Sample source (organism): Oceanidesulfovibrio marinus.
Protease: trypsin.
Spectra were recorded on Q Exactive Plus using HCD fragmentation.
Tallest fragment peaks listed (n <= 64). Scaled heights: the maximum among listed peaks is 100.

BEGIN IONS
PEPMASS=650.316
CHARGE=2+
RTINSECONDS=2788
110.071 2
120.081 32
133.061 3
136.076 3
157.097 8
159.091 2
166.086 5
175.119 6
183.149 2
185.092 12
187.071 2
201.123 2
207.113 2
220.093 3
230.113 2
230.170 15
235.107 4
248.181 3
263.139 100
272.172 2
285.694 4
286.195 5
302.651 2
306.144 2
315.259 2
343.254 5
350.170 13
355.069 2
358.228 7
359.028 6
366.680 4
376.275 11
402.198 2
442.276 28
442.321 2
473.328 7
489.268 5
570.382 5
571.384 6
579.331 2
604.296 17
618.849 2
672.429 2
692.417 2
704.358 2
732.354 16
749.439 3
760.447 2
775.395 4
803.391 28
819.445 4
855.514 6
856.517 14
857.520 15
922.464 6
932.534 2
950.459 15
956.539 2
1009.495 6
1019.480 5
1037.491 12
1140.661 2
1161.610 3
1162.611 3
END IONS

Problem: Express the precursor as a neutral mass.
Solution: In daltons, 1298.617, from (m/z − 1.00728) × 2.

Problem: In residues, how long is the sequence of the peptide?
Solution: Peptide length = 9 residues.

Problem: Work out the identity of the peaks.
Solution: y1 at 166.086, y2 at 263.139, y3 at 350.170, b1 at 358.228, b2 at 489.268, b3 at 604.296, b4 at 732.354, b5 at 803.391, b6 at 950.459, b7 at 1037.491, b7-18 at 1019.480, a4 at 704.358, a5 at 775.395, a6 at 922.464, a7 at 1009.495, SP-28 internal at 157.097, SP internal at 185.092, FS-28 internal at 207.113, FS internal at 235.107, AFS internal at 306.144, imm(F) at 120.081, cleaved tag at 230.170

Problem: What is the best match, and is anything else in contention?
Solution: (+229.16)-QMDQAFSPF
Estimated probability: 99%
Other candidates: nothing close

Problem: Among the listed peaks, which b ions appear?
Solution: b1, b2, b3, b4, b5, b6 and b7.

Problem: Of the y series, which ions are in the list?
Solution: y1, y2 and y3.

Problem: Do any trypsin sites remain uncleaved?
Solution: It has none.